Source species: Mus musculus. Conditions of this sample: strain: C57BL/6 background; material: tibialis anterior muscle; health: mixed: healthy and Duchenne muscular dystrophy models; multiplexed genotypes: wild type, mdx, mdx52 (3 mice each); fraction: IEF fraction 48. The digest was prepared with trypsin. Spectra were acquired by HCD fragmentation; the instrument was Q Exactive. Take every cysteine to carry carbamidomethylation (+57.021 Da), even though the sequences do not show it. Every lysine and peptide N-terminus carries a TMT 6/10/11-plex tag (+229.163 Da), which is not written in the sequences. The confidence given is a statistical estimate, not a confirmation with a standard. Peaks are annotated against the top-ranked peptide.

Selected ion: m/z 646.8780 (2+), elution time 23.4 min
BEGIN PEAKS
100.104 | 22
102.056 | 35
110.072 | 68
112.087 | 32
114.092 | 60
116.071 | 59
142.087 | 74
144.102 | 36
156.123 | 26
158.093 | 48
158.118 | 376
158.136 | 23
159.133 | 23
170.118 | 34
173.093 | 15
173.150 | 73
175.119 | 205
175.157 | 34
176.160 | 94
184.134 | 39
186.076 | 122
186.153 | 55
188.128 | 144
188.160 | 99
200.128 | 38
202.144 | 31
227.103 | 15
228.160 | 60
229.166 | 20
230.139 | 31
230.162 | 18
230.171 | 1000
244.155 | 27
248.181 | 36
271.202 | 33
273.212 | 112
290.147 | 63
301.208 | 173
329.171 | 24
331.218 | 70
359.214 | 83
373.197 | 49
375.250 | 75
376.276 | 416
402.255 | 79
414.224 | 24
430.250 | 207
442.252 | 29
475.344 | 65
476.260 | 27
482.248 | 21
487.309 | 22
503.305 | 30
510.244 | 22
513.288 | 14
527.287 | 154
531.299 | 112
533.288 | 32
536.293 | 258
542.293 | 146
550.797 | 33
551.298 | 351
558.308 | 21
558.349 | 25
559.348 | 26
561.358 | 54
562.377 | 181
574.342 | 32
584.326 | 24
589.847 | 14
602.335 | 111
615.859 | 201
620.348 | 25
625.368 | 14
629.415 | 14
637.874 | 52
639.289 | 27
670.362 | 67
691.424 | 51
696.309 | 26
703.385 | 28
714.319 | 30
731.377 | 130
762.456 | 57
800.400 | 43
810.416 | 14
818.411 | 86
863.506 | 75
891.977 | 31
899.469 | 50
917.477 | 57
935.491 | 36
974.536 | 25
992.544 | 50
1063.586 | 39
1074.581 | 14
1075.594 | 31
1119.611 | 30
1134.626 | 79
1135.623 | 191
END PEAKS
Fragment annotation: {"376.276": "y1", "475.344": "y2", "562.377": "y3", "691.424": "y4", "762.456": "y5", "863.506": "y6", "992.544": "y7", "301.208": "b1", "430.250": "b2", "531.299": "b3", "602.335": "b4", "731.377": "b5", "818.411": "b6", "917.477": "b7", "974.536": "y7-H2O", "513.288": "b3-H2O", "584.326": "b4-H2O", "800.400": "b6-H2O", "899.469": "b7-H2O", "273.212": "a1", "402.255": "a2", "503.305": "a3", "574.342": "a4", "703.385": "a5", "637.874": "precursor-H2O 2+", "102.056": "immonium E", "230.171": "tag ion"}
Peptide call: AETAESVK [confident, 99%]
Mods: only the fixed ones
Formula: C50[13C]8H99N11[15N]2O19
Monoisotopic mass: 1291.7389 Da
Precursor error: +1.9 ppm
Intensity explained: 42%
Protein: Titin (Ttn, A2ASS6)
Residues: 23826-23833
Species: Mus musculus
Precursor neutral mass: 1291.741 Da